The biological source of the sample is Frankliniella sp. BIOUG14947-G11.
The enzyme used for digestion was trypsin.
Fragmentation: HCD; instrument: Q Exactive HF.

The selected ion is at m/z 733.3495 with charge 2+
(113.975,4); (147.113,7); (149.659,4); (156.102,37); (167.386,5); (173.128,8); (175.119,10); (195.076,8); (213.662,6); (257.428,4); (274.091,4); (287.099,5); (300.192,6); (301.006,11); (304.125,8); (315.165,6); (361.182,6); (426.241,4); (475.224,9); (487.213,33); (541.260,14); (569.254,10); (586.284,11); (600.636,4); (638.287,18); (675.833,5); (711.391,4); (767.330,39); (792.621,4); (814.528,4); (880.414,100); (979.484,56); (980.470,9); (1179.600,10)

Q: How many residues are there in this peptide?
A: The peptide has 12 residues.

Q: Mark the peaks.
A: {"y7": 880.414, "y8": 979.484, "y6": 767.330, "b4": 487.213, "y5": 638.287, "b5": 586.284, "y9": 1179.600, "y1": 175.119, "b5-17": 569.254, "y4": 475.224, "int(NK(+72.02))": 315.165, "int(K(+72.02)V)": 300.192, "y3": 361.182, "b3": 287.099}

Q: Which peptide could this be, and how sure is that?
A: GDNK(+72.02)VIEYNGER (very likely)